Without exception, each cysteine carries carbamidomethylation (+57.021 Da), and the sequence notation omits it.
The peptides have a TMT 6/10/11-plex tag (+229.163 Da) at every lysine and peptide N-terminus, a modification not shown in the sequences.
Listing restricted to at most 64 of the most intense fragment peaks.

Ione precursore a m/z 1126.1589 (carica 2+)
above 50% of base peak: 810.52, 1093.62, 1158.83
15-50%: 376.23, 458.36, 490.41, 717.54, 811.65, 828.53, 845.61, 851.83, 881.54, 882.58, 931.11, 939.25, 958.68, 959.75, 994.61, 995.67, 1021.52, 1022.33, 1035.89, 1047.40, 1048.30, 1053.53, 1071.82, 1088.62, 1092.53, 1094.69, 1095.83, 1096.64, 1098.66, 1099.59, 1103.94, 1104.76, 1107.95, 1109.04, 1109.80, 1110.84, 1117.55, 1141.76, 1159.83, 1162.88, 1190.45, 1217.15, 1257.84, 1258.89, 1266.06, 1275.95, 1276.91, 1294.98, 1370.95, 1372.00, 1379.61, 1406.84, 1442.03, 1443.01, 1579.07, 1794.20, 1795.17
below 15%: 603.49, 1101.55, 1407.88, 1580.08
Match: IN(deam)NTHALVSLLQNLNK
ID confidence: strong
Could also be: INN(deam)THALVSLLQNLNK (very weak)
The doubt is over which residue is modified.
Mods: deamidation on N2
Chemical formula: C94[13C]8H173N25[15N]2O29
Error: -3.1 ppm
Backbone bonds with an ion: 13 of 15
Taxon: Mus musculus
Precursor neutral mass: 2250.303 Da
Stretches of unproven order: I1-N2, N3-T4
Marked peaks for the first candidate: y1 (376.23); b2 (458.36); y2 (490.41); y3 (603.49); y4 (717.54); b5 (810.52); b5 isotope (811.65); y5-NH3 (828.53); y5 (845.61); b6 (881.54); b6 isotope (882.58); y6 (958.68); y6 isotope (959.75); b7 (994.61); b7 isotope (995.67); y7 (1071.82); b8 (1093.62); b8 isotope (1094.69); parent-H2O++ (1117.55); y8-NH3 (1141.76); y8 (1158.83); y8 isotope (1159.83); y9 (1257.84); y9 isotope (1258.89); y10 (1370.95); y10 isotope (1372.00); b11 (1406.84); b11 isotope (1407.88); y11 (1442.03); y11 isotope (1443.01); y12 (1579.07); y12 isotope (1580.08); y14 (1794.20); y14 isotope (1795.17)

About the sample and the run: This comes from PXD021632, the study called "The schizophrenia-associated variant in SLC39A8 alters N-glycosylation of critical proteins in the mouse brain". Species of origin: Mus musculus. Conditions of this sample: material: cerebral cortex; time: adult; extract: N-glycopeptides (HILIC and multi-lectin enrichment, PNGase F deglycosylated); fraction: 15. Proteins were digested with trypsin. The mass spectrometer used was Orbitrap Fusion Lumos, with CID as the fragmentation method. Low-resolution MS/MS; allow 0.5 m/z on fragment masses.